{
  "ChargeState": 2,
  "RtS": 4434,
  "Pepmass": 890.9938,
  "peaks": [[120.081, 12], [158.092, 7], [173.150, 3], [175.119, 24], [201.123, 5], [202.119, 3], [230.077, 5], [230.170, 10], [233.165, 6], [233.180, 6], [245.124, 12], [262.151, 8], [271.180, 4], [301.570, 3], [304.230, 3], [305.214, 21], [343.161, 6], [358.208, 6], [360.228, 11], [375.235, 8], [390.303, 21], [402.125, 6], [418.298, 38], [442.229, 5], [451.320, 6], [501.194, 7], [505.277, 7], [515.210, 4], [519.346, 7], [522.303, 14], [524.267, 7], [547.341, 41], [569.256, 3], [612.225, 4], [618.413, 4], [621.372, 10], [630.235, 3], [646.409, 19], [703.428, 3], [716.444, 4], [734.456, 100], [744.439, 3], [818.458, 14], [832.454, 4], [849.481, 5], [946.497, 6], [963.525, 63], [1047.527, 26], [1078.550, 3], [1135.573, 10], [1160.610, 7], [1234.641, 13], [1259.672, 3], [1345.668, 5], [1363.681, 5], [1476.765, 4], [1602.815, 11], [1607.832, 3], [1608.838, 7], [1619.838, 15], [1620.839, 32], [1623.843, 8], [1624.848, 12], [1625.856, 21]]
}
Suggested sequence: [TMTpro]-LEVGDNDLVFISR (99%)
Modified residues: a TMTpro tag on the N-terminus
Elemental formula: C73[13C]7H130N18[15N]2O25
Calculated monoisotopic mass: 1779.9692 Da
Precursor error: +2.2 ppm
Bond coverage: 12 of 12
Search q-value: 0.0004
From protein: Leucine rich repeat and Ig domain containing 3 (Lingo3, A0ABK0LAU1)
Residues: 384-396
Species: Rattus norvegicus
Precursor neutral mass: 1779.973 Da
Stretches of unproven order: none
Interpreted peaks:
y1	175.12
y2	262.15
y3	375.24
y4	522.30
y5	621.37
y6	734.46
y7	849.48
y8	963.53
y9	1078.55
y10	1135.57
y11	1234.64
y12	1363.68
b1	418.30
b2	547.34
b3	646.41
b4	703.43
b5	818.46
b7	1047.53
b8	1160.61
b9	1259.67
y1-17	158.09
y2-17	245.12
y3-17	358.21
y4-17	505.28
y6-18	716.44
y7-17	832.45
y8-17	946.50
y12-18	1345.67
a1	390.30
a2	519.35
a3	618.41
int. IS	201.12
int. DN	230.08
int. NDL	343.16
int. LVF	360.23
int. GDND	402.13
int. NDLV	442.23
Imm-F	120.08
whole tag	305.21

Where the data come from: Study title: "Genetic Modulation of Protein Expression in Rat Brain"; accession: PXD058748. Sampled organism(s): Rattus norvegicus. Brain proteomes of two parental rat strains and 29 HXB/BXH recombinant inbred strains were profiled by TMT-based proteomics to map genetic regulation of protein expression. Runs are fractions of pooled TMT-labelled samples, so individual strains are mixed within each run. Sample details: material: whole brain. The digesting enzyme was trypsin. Run on Orbitrap Fusion, fragmented with HCD.